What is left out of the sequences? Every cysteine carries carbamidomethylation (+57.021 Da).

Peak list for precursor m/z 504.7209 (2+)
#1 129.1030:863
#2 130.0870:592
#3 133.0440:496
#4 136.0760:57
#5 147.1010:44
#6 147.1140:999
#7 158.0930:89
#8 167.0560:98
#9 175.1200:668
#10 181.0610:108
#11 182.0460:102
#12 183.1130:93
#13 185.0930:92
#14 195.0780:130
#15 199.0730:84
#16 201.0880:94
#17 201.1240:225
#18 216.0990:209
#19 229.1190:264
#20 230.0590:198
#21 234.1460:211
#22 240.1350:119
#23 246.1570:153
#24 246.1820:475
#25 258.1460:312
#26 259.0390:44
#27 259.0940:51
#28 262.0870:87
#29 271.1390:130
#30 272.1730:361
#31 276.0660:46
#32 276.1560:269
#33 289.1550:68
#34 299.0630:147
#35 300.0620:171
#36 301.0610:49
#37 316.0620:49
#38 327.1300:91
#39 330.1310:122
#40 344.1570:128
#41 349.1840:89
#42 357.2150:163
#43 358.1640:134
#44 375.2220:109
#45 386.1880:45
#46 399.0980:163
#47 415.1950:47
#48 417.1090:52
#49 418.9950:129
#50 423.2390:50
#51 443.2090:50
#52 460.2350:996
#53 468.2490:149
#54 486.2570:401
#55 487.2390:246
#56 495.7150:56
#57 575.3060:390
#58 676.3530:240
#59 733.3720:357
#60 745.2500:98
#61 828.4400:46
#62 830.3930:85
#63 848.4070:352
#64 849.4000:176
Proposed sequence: CN[Deamidated]GTAEEVK, 99%
Mods: deamidation on N2; Chemical formula: C39H65N11O18S; Calculated monoisotopic mass: 1007.4230 Da; Mass error: +4.2 ppm; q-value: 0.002; Neutral mass: 1007.427 Da
Annotation:
y1-H2O: 129.1030
y1-NH3: 130.0870
a1: 133.0440
y1: 147.1140
y2: 246.1820
b2-NH3: 259.0390
b2: 276.0660
b3-NH3: 316.0620
int(AEE): 330.1310
y3-H2O: 357.2150
int(EEV): 358.1640
y3: 375.2220
b4-NH3: 417.1090
y4-H2O: 486.2570
y4-NH3: 487.2390
precursor-H2O++: 495.7150
y5: 575.3060
y6: 676.3530
y7: 733.3720
b7-H2O: 745.2500
y8-H2O: 830.3930
y8: 848.4070

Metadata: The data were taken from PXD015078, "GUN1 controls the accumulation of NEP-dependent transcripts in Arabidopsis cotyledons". Species sampled: Arabidopsis thaliana. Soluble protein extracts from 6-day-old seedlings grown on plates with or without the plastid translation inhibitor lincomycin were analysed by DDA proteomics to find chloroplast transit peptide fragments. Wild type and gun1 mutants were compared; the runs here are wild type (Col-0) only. Conditions of this sample: strain: Col-0; genotype: wild type; material: seedlings (cotyledons); treatment: lincomycin; time: 6 days after sowing; extract: soluble protein fraction. The protein sample was treated with trypsin for digestion. These spectra were measured on Q Exactive.